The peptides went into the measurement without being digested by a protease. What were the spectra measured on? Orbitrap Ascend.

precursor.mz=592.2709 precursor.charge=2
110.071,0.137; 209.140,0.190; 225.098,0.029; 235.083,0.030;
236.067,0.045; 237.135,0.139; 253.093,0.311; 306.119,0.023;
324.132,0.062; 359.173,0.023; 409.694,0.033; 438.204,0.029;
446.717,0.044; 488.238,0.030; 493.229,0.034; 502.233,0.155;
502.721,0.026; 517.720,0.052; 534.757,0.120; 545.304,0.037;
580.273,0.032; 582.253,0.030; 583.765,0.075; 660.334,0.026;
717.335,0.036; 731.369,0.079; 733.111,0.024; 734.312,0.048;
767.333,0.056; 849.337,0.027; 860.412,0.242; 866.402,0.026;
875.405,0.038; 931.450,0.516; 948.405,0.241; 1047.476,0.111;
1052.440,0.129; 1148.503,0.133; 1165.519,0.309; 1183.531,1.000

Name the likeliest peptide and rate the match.
DHAEADRQEL (confidence 99%)

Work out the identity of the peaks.
545.304 = y4, 660.334 = y5 +D, 731.369 = y6 +A, 860.412 = y7 +E, 931.450 = y8 +A, 534.757 = y9 2+ +H, 253.093 = b2 +DH, 324.132 = b3 +A, 1052.440 = b9, 235.083 = b2-H2O, 306.119 = b3-H2O, 517.720 = b9-H2O 2+, 225.098 = a2, 1183.531 = parent, 110.071 = H immonium
Likely also present: HVVDEHTGQY (2+, m/z 592.77): 237.135 = b2, 580.273 = b5, 717.335 = b6, 734.312 = y6, 849.337 = y7, 875.405 = b8, 948.405 = y8, 1047.476 = y9